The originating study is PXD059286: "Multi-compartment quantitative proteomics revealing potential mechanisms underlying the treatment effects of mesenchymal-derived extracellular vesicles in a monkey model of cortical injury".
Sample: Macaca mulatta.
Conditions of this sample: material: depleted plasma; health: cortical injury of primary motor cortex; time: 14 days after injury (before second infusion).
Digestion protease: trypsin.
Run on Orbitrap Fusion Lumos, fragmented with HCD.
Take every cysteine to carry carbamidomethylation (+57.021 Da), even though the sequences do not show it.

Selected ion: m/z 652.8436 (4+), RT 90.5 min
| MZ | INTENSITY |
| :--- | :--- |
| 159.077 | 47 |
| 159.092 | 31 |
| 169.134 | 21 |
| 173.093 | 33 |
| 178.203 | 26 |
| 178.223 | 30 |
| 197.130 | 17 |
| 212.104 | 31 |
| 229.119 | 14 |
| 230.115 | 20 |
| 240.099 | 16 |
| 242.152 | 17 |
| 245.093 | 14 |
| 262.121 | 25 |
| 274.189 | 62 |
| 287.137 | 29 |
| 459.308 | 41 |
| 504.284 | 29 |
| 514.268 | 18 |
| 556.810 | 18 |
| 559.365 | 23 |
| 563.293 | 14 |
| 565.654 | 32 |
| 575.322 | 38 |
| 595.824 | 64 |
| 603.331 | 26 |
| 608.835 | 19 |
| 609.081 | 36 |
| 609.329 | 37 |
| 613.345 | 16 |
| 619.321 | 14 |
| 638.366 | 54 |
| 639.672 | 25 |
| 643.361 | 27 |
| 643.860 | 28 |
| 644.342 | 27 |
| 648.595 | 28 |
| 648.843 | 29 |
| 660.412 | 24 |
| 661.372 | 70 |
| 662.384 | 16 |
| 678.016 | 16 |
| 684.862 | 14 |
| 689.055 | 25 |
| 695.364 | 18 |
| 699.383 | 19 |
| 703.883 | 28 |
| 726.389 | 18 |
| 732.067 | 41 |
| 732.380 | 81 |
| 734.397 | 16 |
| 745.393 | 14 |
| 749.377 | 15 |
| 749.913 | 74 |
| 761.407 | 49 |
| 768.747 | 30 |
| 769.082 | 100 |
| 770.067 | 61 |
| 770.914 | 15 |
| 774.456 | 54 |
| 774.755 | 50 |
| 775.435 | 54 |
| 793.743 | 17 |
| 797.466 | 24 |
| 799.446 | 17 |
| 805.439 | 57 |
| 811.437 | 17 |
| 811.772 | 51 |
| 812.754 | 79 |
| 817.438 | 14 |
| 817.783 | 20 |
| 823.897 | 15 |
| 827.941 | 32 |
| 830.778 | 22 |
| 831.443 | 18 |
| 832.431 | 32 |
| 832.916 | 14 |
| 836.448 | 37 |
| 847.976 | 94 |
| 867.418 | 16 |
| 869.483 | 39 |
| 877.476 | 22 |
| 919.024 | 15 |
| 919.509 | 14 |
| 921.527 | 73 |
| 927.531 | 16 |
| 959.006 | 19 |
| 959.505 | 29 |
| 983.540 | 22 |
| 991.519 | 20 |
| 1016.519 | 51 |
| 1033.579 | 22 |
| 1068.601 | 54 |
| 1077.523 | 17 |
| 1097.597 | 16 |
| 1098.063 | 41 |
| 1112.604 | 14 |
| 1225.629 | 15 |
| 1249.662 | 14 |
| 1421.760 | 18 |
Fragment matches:
ion	m/z
y4	459.308
y6	661.372
y7	774.456
y8	921.527
y9	1068.601
y10^2	603.331
y11^2	684.862
y12^2	734.397
y14^2	805.439
y15^2	869.483
y16^2	919.024
y17^2	983.540
y18^3	689.055
y19^2	1097.597
y19^3	732.067
y20^3	774.755
y21^3	817.438
y22^3	836.448
b2	159.077
b3	287.137
b14^3	514.268
b15^3	563.293
y6-H2O	643.361
y6-NH3	644.342
y13-NH3^2	761.407
parent-NH3^4	648.595
internal AAV	242.152
parent-NH3^4 iso1	648.843
Potential peptides:
1. TGQQEVEVKAAVYHFFISDGVRK, probability 0.99
Precursor mass error: +0.3 ppm
Bonds covered: 17 of 22
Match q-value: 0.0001
Observed mass: 2607.345 Da
Order not fixed by the main ion series: S18-D19, G20-K23
Another precursor seems to contribute: ATGALYDYVNKYHWEHTGLTLR/4 at m/z 652.83, with b2 173.093, b3 230.115, y5 559.365, y6 660.412, y7 797.466, y10 1249.662